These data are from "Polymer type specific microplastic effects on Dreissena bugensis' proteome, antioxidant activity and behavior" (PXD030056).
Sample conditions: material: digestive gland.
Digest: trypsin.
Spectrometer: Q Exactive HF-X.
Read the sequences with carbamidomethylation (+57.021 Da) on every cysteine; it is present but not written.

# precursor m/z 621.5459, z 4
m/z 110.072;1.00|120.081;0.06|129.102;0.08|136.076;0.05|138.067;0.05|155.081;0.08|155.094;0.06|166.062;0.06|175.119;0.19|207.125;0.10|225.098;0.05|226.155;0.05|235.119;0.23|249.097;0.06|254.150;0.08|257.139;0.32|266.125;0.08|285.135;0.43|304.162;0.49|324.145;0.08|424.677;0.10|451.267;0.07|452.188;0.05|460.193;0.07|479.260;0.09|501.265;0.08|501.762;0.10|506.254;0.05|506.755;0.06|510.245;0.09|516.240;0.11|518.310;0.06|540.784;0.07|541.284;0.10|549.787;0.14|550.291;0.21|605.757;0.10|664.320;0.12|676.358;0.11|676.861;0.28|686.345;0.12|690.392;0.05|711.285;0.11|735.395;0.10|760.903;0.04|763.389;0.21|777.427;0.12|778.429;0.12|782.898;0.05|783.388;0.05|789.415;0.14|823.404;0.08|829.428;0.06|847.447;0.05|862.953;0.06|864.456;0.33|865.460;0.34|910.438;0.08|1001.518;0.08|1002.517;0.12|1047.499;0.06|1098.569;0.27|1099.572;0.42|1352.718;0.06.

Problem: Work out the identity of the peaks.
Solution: 175.119: y1 +R, 304.162: y2 +E, 516.240: y4 +PD, 686.345: y6 +GI, 823.404: y7 +H, 910.438: y8 +S, 1047.499: y9 +H, 782.898: y13^2, 266.125: b2 +HQ, 452.188: b4 +AD, 711.285: b6 +VC, 424.677: b7^2 +H, 460.193: b8^2 +A, 605.757: b10^2 +YQ, 249.097: b2-17, 451.267: int(ILHS), 110.072: imm(H), 136.076: imm(Y)

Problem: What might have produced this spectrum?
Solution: HQADVCHAYQILHSHGIPDER
Conf.: very high, 99%

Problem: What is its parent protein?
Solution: Hemoglobinase (DPMN_087497, A0A9D4QWF3, Dreissena polymorpha), residues 49 to 69.

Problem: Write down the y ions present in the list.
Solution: y1, y2, y4, y6, y7, y8, y9 and y13.

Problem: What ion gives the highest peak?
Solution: The signal at m/z 110.072 is annotated imm(H): the immonium ion of histidine.